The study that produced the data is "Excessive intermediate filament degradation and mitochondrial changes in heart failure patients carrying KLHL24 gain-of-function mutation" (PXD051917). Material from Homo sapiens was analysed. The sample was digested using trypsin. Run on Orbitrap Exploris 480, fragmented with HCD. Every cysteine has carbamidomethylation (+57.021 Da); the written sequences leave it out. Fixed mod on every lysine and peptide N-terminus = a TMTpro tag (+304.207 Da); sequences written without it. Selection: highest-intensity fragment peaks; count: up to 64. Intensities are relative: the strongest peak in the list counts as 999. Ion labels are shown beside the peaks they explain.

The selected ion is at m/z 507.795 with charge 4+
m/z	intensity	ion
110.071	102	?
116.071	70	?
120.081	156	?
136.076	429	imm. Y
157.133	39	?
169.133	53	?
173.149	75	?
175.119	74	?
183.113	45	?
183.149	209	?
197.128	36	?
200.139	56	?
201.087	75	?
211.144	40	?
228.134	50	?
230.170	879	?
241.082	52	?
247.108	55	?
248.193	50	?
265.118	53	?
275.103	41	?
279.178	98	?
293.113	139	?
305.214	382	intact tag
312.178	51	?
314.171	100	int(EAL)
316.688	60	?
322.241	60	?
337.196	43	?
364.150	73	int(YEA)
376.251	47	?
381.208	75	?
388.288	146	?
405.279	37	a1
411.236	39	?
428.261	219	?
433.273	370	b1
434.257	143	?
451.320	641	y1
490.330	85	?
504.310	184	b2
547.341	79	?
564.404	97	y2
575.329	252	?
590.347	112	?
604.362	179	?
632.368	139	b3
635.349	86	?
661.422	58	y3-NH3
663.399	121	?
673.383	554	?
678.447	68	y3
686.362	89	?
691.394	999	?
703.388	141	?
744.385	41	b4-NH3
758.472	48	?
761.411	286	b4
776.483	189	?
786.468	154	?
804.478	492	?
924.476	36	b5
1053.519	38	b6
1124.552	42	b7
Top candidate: QAQEYEALLNIK, 0.99
PTMs: only the fixed ones
Formula: C79[13C]14H152N18[15N]4O27
Monoisotopic mass: 2027.1548 Da
Bond coverage: 10 of 11
Neutral mass: 2027.151 Da
Residues whose order the peaks leave open: none